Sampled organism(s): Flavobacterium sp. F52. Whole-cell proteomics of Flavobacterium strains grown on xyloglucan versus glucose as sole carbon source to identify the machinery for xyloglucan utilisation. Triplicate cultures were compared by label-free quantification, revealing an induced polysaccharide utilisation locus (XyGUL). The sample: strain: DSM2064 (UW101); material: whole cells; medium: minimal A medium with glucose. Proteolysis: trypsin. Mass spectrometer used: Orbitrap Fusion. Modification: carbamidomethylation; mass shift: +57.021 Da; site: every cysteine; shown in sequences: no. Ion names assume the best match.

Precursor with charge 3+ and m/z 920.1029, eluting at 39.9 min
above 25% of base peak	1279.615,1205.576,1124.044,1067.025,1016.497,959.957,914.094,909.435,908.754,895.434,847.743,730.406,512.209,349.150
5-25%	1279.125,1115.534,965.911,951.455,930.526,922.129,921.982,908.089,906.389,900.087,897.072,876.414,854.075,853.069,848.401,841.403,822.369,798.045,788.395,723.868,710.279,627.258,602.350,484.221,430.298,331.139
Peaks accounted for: y4 = 430.298; y6 = 602.350; y7 = 730.406; y9 = 930.526; y16++ = 895.434; y17++ = 959.957; y18++ = 1016.497; y19++ = 1067.025; y20++ = 1124.044; y21++ = 1205.576; y22+++ = 853.069; b3 = 349.150; b4 = 512.209; y17-NH3++ = 951.455; y20-NH3++ = 1115.534; b3-H2O = 331.139; b6-NH3 = 710.279; b7-H2O = 822.369; a4 = 484.221; precursor-H2O+++ = 914.094
Rank 1: NSFYNTLENTEHSYQTVQGDLGIK
Estimated probability: 90%
Monoisotopic mass: 2757.2882 Da
Precursor mass error: -0.5 ppm
Backbone bonds with an ion: 11 of 23
Residues whose order the peaks leave open: N1-S2, N9-Q15, T16-V17, G19-D20, L21-K24